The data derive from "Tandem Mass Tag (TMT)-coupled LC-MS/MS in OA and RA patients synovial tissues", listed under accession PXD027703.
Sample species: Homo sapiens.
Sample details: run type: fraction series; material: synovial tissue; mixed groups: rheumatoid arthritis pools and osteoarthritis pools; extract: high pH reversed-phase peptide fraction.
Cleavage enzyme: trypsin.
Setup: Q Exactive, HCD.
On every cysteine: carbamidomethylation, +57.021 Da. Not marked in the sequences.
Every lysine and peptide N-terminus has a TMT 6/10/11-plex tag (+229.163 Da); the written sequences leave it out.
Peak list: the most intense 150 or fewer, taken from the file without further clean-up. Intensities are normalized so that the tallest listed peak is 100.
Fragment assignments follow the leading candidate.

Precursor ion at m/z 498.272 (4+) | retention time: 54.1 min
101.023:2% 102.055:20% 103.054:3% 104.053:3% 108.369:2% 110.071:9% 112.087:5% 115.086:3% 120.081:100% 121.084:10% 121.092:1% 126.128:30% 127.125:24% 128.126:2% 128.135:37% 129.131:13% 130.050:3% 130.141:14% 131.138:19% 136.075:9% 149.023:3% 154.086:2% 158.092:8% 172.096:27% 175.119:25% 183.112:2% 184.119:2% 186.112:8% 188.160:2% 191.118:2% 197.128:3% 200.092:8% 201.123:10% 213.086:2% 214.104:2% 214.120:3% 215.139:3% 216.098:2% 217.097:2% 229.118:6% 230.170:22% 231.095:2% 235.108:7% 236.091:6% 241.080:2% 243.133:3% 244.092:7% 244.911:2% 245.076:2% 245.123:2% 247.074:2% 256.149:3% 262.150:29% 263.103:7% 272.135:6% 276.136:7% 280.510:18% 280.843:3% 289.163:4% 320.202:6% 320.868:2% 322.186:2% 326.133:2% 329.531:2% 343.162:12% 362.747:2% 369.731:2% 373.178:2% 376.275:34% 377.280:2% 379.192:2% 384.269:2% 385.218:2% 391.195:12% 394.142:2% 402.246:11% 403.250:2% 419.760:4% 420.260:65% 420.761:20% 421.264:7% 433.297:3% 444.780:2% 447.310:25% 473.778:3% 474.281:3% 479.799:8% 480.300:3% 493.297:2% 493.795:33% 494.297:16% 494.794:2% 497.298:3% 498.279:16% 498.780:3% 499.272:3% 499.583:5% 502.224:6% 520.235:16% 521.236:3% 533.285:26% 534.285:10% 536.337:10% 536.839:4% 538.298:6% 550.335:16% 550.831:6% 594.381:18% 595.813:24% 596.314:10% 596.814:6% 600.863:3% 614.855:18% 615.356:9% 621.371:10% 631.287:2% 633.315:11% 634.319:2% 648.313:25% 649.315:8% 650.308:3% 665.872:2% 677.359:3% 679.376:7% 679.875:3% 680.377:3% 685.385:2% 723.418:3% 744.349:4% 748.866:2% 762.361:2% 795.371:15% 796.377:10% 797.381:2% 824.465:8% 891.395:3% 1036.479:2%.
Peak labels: 102.055 immonium E | 110.071 immonium H | 112.087 immonium R-NH3 | 120.081 immonium F | 121.084 immonium F M+1 | 126.128 reporter ion | 127.125 reporter ion | 128.126 reporter ion | 128.135 reporter ion | 129.131 reporter ion | 130.141 reporter ion | 131.138 reporter ion | 158.092 y1-NH3 | 175.119 y1 | 184.119 b1++ | 215.139 internal LE-CO | 230.170 tag ion | 235.108 internal DF-CO | 243.133 internal LE | 245.123 y2-NH3 | 262.150 y2 | 263.103 internal DF | 280.510 b3+++ | 280.843 b3+++ M+1 | 329.531 b4+++ | 362.747 b2++ | 373.178 y3-H2O | 391.195 y3 | 420.260 b3++ | 420.761 b3++ M+1 | 421.264 b3++ M+2 | 493.795 b4++ | 494.297 b4++ M+1 | 494.794 b4++ M+2 | 502.224 y4-H2O | 520.235 y4 | 521.236 y4 M+1 | 550.335 b5++ | 550.831 b5++ M+1 | 614.855 b6++ | 615.356 b6++ M+1 | 633.315 y5 | 634.319 y5 M+1 | 679.376 b7++ | 679.875 b7++ M+1 | 680.377 b7++ M+2 | 744.349 y6-H2O | 762.361 y6 | 891.395 y7
Candidate: HKDFLEELEESR (prob. 0.99)
PTMs: only the fixed ones; Cleavages seen: 11 of 11; Organism: Homo sapiens; Order taken from the database: none